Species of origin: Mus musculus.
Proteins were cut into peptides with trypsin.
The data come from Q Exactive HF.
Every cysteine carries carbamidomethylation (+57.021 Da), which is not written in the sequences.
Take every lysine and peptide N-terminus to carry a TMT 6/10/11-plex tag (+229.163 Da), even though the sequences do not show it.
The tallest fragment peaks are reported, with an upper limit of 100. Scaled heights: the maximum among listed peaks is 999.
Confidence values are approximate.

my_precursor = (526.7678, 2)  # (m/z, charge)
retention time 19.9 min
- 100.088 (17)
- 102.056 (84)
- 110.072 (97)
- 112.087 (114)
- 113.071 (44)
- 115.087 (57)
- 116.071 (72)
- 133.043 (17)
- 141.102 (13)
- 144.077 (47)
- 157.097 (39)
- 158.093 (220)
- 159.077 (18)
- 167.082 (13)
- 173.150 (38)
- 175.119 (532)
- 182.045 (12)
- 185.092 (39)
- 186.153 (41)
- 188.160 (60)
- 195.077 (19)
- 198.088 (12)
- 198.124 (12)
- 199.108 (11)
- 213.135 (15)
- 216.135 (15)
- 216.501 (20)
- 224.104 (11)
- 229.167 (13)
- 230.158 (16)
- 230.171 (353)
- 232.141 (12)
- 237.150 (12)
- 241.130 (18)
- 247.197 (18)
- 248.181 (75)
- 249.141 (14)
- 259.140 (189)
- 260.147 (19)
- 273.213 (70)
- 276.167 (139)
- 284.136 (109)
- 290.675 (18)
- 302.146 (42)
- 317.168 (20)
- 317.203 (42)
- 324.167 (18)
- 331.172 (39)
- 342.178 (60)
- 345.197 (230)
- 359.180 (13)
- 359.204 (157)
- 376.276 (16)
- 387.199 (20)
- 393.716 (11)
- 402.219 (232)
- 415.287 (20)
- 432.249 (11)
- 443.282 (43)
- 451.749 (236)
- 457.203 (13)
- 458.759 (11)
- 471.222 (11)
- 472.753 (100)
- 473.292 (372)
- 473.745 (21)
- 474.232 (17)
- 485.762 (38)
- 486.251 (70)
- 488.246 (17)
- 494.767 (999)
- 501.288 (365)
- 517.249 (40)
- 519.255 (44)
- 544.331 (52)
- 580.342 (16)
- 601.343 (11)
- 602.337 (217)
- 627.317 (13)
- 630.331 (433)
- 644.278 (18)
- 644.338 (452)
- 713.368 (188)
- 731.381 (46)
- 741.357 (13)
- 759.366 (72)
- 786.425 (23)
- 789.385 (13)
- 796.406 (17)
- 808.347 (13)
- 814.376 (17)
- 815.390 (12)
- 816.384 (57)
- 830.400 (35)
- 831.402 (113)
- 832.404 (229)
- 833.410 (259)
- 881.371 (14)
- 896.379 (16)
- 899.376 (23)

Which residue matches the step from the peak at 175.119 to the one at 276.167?
Gap 101.048: threonine (T), residue mass 101.048.

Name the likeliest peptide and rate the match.
#1 DGVEM[+15.9949]TR (95%)

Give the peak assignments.
| m/z | ion |
|---|---|
| 175.119 | y1 |
| 276.167 | y2 |
| 345.197 | b1 |
| 402.219 | b2 |
| 501.288 | b3 |
| 630.331 | b4 |
| 158.093 | y1-NH3 |
| 259.140 | y2-NH3 |
| 359.204 | y3-CH4SO |
| 488.246 | y4-CH4SO |
| 644.338 | y6-CH4SO |
| 713.368 | b5-CH4SO |
| 317.203 | a1 |
| 473.292 | a3 |
| 602.337 | a4 |
| 494.767 | precursor-CH4SO++ |
| 102.056 | immonium E |
| 112.087 | immonium R-NH3 |
| 230.171 | cleaved tag |

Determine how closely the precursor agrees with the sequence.
The m/z calculates to 526.7658, so the error is +3.7 ppm.